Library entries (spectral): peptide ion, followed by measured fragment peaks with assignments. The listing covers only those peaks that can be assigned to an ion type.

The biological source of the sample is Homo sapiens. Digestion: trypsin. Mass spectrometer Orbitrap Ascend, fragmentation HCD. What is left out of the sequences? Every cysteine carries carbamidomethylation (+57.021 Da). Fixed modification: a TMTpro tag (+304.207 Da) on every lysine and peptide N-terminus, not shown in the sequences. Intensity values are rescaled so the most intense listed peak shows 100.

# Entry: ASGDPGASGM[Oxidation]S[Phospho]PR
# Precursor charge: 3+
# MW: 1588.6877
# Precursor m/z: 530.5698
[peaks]
155.081/13% PG internal
175.119/6% y1
226.118/4% PGA internal
272.171/32% y2
376.251/9% b1
429.200/7% y9-H3PO4++
446.189/2% y9-CH4SO++
463.283/5% b2
478.188/6% y9++
488.229/3% y4-H3PO4
520.305/8% b3
545.250/8% y5-H3PO4
617.323/2% b4-H2O
632.282/15% y6-H3PO4
635.332/100% b4
643.227/10% y5
666.260/5% y6-CH4SO
703.319/4% y7-H3PO4
730.258/16% y6
760.339/9% y8-H3PO4
789.406/16% b6
794.318/4% y8-CH4SO
801.295/5% y7
858.316/7% y8
860.443/3% b7
Probability correct: 99%

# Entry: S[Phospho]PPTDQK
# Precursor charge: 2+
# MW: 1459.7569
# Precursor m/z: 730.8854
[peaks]
305.214/5% tag ion
451.320/9% y1
472.212/2% b1
495.282/7% y6++
562.351/3% y2-NH3
579.378/13% y2
681.897/100% p-H3PO4++
694.405/4% y3
721.880/2% p-H2O++
784.416/9% b5-H3PO4
795.453/3% y4
882.392/2% b5
892.505/11% y5
971.548/3% y6-H2O
989.558/56% y6
Probability correct: 99%

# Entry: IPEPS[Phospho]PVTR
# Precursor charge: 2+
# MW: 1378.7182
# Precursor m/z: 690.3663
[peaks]
175.119/5% y1
259.140/3% y2-NH3
276.166/2% y2
305.214/5% tag ion
390.303/10% a1
418.298/32% b1
472.287/17% y4
616.398/1% a3
638.361/19% y6-H3PO4
641.377/100% p-H3PO4++
644.394/11% b3
736.338/2% y6
810.467/6% b5-H3PO4
864.455/36% y8-H3PO4
962.432/3% y8
Probability correct: 99%

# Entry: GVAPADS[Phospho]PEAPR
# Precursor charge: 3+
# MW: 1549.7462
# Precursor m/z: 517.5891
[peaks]
141.102/13% AP-CO internal
169.097/8% AP internal
175.119/5% y1
255.145/5% y2-NH3
272.171/13% y2
284.124/7% PAD internal
285.155/10% y5++
319.666/4% y6-H3PO4++
343.208/16% y3
362.235/16% b1
377.180/10% y7-H3PO4++
433.309/11% a2
454.240/4% y4-H2O
461.225/19% y9-H3PO4++
461.304/55% b2
472.251/9% y4
504.346/8% a3
510.213/9% y9++
532.341/100% b3
569.304/27% y5
638.325/8% y6-H3PO4
672.438/3% a5
700.432/8% b5
753.351/44% y7-H3PO4
815.458/3% b6
824.389/33% y8-H3PO4
851.326/3% y7
884.478/4% b7-H3PO4
921.441/17% y9-H3PO4
922.365/4% y8
1019.417/3% y9
Probability correct: 99%

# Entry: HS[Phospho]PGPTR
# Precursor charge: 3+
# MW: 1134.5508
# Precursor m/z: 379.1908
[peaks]
155.081/9% PG internal
158.092/15% y1-NH3
175.119/59% y1
187.113/9% y3++
221.640/38% b1++
256.151/33% b2-H3PO4++
264.150/21% y5++
276.166/10% y2
304.677/10% b3-H3PO4++
305.139/9% b2++
305.214/28% tag ion
333.188/19% b4-H3PO4++
346.532/90% p-H3PO4+++
356.192/14% y3-NH3
373.219/61% y3
413.214/10% y4-NH3
414.278/16% a1
430.240/100% y4
442.273/23% b1
510.267/7% y5-NH3
511.295/32% b2-H3PO4
527.293/70% y5
596.314/16% y6-H3PO4
Probability correct: 99%